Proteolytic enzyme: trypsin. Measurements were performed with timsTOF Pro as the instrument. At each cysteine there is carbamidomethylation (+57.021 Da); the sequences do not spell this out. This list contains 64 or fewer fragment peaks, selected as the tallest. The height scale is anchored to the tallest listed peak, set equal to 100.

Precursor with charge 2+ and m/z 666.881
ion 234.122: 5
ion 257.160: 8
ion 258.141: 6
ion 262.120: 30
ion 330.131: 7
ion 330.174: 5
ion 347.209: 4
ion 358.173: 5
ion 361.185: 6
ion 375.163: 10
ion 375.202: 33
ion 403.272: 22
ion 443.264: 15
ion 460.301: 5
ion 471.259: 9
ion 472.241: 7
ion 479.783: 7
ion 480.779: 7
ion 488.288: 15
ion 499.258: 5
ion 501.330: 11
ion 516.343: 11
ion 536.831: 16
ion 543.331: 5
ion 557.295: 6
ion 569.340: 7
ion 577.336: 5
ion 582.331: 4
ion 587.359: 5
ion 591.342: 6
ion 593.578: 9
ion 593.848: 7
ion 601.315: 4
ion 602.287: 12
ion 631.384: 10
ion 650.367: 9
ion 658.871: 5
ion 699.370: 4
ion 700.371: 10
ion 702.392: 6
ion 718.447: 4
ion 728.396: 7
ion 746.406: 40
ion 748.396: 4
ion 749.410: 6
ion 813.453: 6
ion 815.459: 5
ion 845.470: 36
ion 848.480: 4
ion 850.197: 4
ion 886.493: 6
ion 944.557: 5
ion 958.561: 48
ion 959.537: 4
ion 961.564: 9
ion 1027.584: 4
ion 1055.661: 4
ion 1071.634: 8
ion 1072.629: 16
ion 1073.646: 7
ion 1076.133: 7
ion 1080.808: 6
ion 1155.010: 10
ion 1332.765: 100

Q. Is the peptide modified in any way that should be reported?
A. No, nothing to report.

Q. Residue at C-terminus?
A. K, that is, lysine.

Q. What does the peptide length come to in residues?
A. It has 11 residues.

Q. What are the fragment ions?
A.
y8 958.561
y6 746.406
y7 845.470
b3 375.202
b2 262.120
y3 403.272
b4 488.288
y4 516.343
y5 631.384
b4-NH3 471.259
y9 1071.634
y2-H2O 257.160
internal-VDD 330.131
internal-DDLK 472.241
b5-H2O 569.340
y8(2+) 479.783
y6-H2O 728.396
y2-NH3 258.141
b6 702.392
a2 234.122
b5 587.359
b3-NH3 358.173
a3 347.209

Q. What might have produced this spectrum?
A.
1. FNLLVDDLKQK [high]

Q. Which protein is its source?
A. Peptidoglycan hydrolase (SAMN05444388_11381, A0A1M5UBY8), residues 271 to 281.

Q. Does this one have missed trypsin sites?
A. 1 found, after K9.